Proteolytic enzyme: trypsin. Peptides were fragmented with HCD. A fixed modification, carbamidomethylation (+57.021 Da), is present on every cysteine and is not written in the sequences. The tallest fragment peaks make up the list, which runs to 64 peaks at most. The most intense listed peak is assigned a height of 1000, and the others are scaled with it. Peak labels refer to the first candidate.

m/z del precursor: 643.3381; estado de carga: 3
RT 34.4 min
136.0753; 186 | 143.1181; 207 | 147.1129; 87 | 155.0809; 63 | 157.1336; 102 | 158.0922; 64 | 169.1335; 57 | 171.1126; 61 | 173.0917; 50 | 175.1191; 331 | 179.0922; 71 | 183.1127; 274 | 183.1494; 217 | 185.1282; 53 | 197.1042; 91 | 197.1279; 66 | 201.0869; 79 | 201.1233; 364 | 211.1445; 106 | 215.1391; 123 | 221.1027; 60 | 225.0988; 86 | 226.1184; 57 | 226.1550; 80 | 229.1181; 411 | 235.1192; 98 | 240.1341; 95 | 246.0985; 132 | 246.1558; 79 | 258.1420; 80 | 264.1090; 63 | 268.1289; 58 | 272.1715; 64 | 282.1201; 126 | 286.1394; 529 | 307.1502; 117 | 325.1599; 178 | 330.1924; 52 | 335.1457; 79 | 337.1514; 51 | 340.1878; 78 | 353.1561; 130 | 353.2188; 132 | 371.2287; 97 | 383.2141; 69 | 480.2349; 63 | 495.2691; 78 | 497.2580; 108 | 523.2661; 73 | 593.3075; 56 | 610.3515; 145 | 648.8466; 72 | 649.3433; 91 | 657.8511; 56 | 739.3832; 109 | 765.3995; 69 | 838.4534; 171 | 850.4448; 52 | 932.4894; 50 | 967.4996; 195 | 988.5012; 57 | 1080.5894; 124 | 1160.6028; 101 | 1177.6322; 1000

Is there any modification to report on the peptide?
No modification to report.

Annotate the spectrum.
{"143.1181": "internal-GL-28", "157.1336": "internal-LA-28", "158.0922": "y1-17", "171.1126": "internal-GL", "175.1191": "y1", "183.1494": "internal-PI-28", "185.1282": "internal-LA", "197.1042": "internal-SH-28", "201.1233": "a2", "211.1445": "internal-PI", "225.0988": "internal-SH", "229.1181": "b2", "235.1192": "internal-HP", "246.1558": "y2", "258.1420": "a3", "264.1090": "internal-GSH-18", "268.1289": "b3-18", "282.1201": "internal-GSH", "286.1394": "b3", "340.1878": "internal-PIE", "353.1561": "internal-AGSH", "383.2141": "y3", "480.2349": "y4-17", "497.2580": "y4", "593.3075": "y5-17", "648.8466": "y11-18^2", "649.3433": "y11-17^2", "657.8511": "y11^2", "739.3832": "y6", "765.3995": "y14^2", "838.4534": "y7", "850.4448": "y16^2", "967.4996": "y8", "1080.5894": "y9", "1160.6028": "y10-17", "1177.6322": "y10"}

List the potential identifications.
LDGLAGSHPIEVEINHAR 99%

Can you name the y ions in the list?
y1, y2, y3, y4, y6, y7, y8, y9, y10, y11, y14 and y16.